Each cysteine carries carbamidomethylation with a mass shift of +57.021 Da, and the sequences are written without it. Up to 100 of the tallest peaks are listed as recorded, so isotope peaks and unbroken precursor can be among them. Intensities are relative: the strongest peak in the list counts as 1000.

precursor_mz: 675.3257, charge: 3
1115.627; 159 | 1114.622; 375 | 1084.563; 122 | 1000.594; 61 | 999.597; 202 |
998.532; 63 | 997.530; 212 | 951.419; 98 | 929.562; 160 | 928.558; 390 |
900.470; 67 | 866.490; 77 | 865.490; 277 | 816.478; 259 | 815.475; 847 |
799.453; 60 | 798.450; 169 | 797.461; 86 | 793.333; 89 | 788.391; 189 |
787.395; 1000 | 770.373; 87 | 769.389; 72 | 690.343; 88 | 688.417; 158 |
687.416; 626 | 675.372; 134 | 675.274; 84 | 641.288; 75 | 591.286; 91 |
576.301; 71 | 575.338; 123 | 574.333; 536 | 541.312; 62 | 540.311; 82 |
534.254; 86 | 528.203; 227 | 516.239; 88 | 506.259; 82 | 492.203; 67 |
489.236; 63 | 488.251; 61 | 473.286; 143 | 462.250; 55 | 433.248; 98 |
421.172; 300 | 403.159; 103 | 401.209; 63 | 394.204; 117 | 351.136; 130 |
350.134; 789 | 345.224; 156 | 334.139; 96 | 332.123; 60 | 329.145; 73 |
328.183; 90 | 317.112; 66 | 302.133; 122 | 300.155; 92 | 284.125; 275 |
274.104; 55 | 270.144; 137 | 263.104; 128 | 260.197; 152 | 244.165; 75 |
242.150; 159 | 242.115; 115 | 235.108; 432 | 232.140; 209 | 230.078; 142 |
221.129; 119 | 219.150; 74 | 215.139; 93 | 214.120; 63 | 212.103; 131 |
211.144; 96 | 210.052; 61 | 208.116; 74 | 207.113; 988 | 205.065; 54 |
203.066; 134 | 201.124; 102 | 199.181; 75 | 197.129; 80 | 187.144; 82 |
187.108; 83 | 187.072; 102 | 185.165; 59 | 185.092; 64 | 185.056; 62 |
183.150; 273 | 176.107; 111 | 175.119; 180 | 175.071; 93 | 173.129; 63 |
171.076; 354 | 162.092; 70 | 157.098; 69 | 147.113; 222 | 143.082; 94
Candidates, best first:
  DSVVDNYFSPLPNNSDLK (99%)
Mods: none
Elemental formula: C89H134N22O32
Monoisotopic mass: 2022.9535 Da
Error: +0.9 ppm
Share of listed intensity explained: 24%
From protein: 3-hydroxyisobutyryl-CoA hydrolase, mitochondrial (hach-1, Q19278)
Position in protein: 368-385
Species: Caenorhabditis elegans
Precursor neutral mass: 2022.955 Da
Stretches of unproven order: D1-S2, N6-Y7, S15-D16
What each peak is:
147.113 → y1
175.071 → a2
185.056 → b2-H2O
203.066 → b2
260.197 → y2
284.125 → b3-H2O
302.133 → b3
317.112 → int(NSD)
329.145 → int(VDN)
394.204 → y7^2+
401.209 → b4
462.250 → y4
516.239 → b5
528.203 → int(PNNSD)
576.301 → y5
641.288 → int(PNNSDL)
690.343 → y6
769.389 → y7-H2O
770.373 → y7-NH3
787.395 → y7
788.391 → y7 M+1
793.333 → b7
900.470 → y8
997.530 → y9
998.532 → y9 M+1
1084.563 → y10
Likely co-fragmented peptide: SFDALQLTQLGR, 2+, precursor 674.87. Ions: y1 175.119, y2 232.140, b2 235.108, y3 345.224, b3 350.134, b4 421.172, y4 473.286, b5 534.254, y5 574.333, y6 687.416, y7 815.475, y8 928.558, y9 999.597, y10 1114.622

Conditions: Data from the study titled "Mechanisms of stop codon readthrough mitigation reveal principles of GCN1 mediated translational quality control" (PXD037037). Species listed for the study: Caenorhabditis elegans and Homo sapiens. Proteins were proteolysed with trypsin. Setup: Q Exactive HF, HCD.